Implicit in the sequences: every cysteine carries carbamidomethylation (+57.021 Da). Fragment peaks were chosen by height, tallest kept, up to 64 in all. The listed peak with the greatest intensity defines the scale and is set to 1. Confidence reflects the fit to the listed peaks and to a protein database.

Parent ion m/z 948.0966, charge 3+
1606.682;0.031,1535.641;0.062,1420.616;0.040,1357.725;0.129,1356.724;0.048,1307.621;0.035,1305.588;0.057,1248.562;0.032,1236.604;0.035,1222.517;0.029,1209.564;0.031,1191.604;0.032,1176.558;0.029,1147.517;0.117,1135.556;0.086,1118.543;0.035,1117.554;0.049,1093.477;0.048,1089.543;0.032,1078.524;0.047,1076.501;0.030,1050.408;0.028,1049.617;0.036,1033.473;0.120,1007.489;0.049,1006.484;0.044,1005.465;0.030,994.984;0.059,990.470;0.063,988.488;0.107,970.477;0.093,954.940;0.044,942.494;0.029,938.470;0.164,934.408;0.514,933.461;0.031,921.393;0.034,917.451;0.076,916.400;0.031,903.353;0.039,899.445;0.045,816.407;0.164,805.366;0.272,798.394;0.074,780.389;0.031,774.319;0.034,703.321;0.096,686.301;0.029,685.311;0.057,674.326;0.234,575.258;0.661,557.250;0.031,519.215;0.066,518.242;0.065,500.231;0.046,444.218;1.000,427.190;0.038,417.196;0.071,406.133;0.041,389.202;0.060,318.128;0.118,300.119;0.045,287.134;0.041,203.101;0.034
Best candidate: unassigned
Measured neutral mass: 2841.268 Da

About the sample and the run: Proteins were subjected to digestion with trypsin. The spectra come from Q Exactive, and fragmentation was by HCD.